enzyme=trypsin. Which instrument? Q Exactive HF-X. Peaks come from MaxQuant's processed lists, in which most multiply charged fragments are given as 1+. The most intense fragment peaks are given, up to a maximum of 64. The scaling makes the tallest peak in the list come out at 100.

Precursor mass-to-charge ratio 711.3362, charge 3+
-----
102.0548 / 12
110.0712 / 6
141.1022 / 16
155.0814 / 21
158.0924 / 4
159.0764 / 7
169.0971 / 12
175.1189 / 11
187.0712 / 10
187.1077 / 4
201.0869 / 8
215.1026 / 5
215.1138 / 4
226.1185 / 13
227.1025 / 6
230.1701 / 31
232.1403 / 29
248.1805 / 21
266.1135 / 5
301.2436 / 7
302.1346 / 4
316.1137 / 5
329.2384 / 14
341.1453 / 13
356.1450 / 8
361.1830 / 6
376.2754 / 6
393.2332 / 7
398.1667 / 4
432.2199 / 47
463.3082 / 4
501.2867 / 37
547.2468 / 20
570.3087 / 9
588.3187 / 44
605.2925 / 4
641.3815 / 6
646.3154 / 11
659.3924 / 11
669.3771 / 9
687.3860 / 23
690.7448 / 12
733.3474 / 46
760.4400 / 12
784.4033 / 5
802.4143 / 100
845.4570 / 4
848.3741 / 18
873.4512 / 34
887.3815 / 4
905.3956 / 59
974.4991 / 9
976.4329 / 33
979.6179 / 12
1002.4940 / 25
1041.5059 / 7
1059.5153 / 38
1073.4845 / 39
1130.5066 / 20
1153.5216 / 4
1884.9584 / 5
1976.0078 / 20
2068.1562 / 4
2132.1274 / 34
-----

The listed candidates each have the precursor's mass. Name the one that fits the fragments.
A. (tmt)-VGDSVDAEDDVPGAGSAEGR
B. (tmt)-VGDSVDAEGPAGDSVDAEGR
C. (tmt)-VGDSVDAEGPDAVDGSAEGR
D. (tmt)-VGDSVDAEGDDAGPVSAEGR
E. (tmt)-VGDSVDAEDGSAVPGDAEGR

Chosen: B ((tmt)-VGDSVDAEGPAGDSVDAEGR).

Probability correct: 99%
Peak identities: immonium E = 102.0548, PA-CO internal = 141.1022, GP internal = 155.0814, y(1)-NH3 = 158.0924, DA-CO internal = 159.0764, PA internal = 169.0971, y(1) = 175.1189, DA internal = 187.0712, SV internal = 187.1077, AE internal = 201.0869, VD internal = 215.1026, y(2)-NH3 = 215.1138, GPA internal = 226.1185, intact tag = 230.1701, y(2) = 232.1403, a(1) = 301.2436, DSV internal = 302.1346, DAE internal = 316.1137, b(1) = 329.2384, PAGD internal = 341.1453, y(3) = 361.1830, y(4) = 432.2199, b(3) = 501.2867, y(5) = 547.2468, b(4)-H2O = 570.3087, b(4) = 588.3187, y(6) = 646.3154, a(5) = 659.3924, b(5)-H2O = 669.3771, b(5) = 687.3860, y(7) = 733.3474, b(6)-H2O = 784.4033, b(6) = 802.4143, a(7) = 845.4570, y(8) = 848.3741, b(7) = 873.4512, y(9)-H2O = 887.3815, y(9) = 905.3956, a(8) = 974.4991, y(10) = 976.4329, b(8) = 1002.4940, b(9)-H2O = 1041.5059, b(9) = 1059.5153, y(11) = 1073.4845, y(12) = 1130.5066